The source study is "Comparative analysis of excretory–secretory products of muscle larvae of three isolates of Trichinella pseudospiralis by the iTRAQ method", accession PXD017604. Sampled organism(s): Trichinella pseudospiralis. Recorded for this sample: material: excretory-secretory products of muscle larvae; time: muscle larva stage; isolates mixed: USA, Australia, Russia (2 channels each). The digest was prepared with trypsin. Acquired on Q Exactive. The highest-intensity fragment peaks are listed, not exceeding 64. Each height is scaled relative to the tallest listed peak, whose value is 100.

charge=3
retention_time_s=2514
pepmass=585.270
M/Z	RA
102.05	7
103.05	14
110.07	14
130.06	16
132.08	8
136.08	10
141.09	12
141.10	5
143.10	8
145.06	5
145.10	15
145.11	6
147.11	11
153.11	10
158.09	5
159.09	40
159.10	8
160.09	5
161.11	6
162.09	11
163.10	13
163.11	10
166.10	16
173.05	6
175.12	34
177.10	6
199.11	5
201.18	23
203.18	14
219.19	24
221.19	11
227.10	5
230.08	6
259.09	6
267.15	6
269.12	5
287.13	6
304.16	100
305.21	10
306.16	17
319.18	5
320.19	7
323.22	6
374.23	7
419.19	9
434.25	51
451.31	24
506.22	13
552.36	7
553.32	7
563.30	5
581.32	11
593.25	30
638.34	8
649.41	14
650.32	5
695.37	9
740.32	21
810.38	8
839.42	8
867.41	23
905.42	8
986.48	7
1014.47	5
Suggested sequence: [iTRAQ8plex]-EFGGN[Deamidated]GFFSSN[Deamidated]ER
Match confidence: firm, 98%
Modifications: an iTRAQ 8-plex tag on the N-terminus, deamidation on N5 and deamidation on N11
Monoisotopic mass: 1752.7898 Da
Bond coverage: 12 of 12
Protein match: GLIPR1-like protein 1 (GLIPR1L1, A0A0V1FPM9)
Residues: 154-166
Labelled peaks: 175.12 (y1); 304.16 (y2); 419.19 (y3); 506.22 (y4); 593.25 (y5); 740.32 (y6); 434.25 (b1); 581.32 (b2); 638.34 (b3); 695.37 (b4); 810.38 (b5); 867.41 (b6); 1014.47 (b7); 158.09 (y1-NH3); 287.13 (y2-NH3); 563.30 (b2-H2O); 553.32 (a2); 839.42 (a6); 986.48 (a7); 145.06 (int. GN[Deamidated]-CO); 173.05 (int. GN[Deamidated]); 230.08 (int. GGN[Deamidated]); 102.05 (immonium E)